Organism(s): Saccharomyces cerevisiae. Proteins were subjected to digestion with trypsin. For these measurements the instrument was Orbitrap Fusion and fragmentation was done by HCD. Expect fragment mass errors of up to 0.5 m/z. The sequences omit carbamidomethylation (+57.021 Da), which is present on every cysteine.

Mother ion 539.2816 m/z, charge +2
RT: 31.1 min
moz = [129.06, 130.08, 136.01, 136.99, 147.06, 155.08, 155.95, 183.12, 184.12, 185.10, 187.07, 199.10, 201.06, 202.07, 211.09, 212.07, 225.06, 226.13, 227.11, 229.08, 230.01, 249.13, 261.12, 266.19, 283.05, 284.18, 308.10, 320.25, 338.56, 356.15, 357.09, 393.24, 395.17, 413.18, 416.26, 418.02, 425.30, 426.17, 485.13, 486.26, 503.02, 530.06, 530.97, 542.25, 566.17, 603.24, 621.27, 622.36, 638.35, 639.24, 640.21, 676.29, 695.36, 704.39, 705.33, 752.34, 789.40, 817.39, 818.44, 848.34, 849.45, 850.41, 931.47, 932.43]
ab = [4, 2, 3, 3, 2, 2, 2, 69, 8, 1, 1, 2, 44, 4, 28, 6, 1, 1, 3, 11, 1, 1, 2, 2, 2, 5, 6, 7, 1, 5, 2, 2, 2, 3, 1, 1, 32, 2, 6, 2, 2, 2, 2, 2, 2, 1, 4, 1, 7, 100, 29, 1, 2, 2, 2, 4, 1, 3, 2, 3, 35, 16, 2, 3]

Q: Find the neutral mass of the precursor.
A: 1076.549 Da, i.e. (m/z − 1.00728) × 2.

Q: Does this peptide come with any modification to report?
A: Yes, the following: a heavy SILAC label on K9.

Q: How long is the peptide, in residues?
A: It has 9 residues.

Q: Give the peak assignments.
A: y1 +K[+8.0142] = 155.08; y2 +E = 284.18; y3 +E = 413.18; y4 +E = 542.25; y5 +P = 639.24; y5(2+) = 320.25; y6 +I = 752.34; y7 +P = 849.45; y7(2+) = 425.30; b2 +EV = 229.08; y1-H2O = 136.99; y3-H2O = 395.17; y5-H2O = 621.27; b2-H2O = 211.09; b3-H2O = 308.10; a2 = 201.06; y5-H2O isotope = 622.36; y5 isotope = 640.21; y7 isotope = 850.41

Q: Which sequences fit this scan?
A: EVPIPEEEK[+8.0142]
Confidence in the match: 0.99

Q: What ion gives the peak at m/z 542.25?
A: Peak m/z 542.25 -> y4: the last 4 residues (EEEK), charge 1+.